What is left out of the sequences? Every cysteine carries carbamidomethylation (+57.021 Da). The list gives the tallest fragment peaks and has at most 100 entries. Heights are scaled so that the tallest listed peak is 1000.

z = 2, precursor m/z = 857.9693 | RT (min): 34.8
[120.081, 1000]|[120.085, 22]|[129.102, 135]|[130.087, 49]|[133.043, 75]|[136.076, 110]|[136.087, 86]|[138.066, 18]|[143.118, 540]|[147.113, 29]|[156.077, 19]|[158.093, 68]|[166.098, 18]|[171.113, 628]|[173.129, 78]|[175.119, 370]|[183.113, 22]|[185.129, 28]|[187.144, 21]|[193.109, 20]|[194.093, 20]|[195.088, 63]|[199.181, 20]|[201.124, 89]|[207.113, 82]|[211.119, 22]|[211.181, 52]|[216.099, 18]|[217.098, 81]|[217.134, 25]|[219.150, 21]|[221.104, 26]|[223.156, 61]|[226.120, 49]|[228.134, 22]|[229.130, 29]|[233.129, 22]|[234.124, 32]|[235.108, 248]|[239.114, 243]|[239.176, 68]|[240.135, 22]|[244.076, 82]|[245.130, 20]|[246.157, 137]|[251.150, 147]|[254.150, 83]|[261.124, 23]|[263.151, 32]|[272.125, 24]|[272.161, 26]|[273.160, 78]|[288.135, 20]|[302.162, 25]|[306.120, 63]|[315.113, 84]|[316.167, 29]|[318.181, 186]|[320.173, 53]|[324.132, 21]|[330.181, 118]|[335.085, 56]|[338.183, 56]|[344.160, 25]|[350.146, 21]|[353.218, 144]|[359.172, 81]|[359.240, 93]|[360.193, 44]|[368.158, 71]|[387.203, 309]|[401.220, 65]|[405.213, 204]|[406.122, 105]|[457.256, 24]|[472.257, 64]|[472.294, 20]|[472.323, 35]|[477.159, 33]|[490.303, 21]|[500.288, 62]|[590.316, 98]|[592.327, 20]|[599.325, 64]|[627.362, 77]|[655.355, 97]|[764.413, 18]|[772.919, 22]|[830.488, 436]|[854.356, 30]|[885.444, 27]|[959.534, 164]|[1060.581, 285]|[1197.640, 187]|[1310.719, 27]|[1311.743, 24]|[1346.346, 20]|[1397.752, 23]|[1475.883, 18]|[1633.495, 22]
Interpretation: AVFSLHTEPFNIIAR [0.99]
Modifications: none
Explained intensity: 74%
Backbone bonds with an ion: 11 of 14
Neutral mass: 1713.924 Da
Peaks accounted for: immonium F at 120.081; a2 at 143.118; y1-NH3 at 158.093; b2 at 171.113; int. SL-CO at 173.129; y1 at 175.119; int. SL-H2O at 183.113; int. IA at 185.129; int. SL at 201.124; int. FS-CO at 207.113; int. HT-CO at 211.119; int. FS-H2O at 217.098; int. PF-CO at 217.134; int. HT-H2O at 221.104; int. LH-CO at 223.156; int. NI at 228.134; y2-NH3 at 229.130; int. FS at 235.108; int. HT at 239.114; int. PF at 245.130; y2 at 246.157; int. LH at 251.150; b3 at 318.181; int. SLH-H2O at 320.173; int. SLH at 338.183; int. HTE-H2O at 350.146; int. PFN at 359.172; y3 at 359.240; int. HTE at 368.158; b4-H2O at 387.203; b4 at 405.213; int. PFNI at 472.257; y4 at 472.323; b5-H2O at 500.288; y10-H2O++ at 590.316; y10++ at 599.325; a6 at 627.362; b6 at 655.355; y13++ at 772.919; y7 at 830.488; b8 at 885.444; y8 at 959.534; y9 at 1060.581; y10 at 1197.640; y11 at 1310.719; y12 at 1397.752

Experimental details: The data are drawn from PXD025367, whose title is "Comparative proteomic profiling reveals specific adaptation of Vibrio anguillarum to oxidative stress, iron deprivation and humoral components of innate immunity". The origin of the sample is Vibrio anguillarum. enzyme=trypsin. Spectra from Q Exactive, fragmentation method HCD.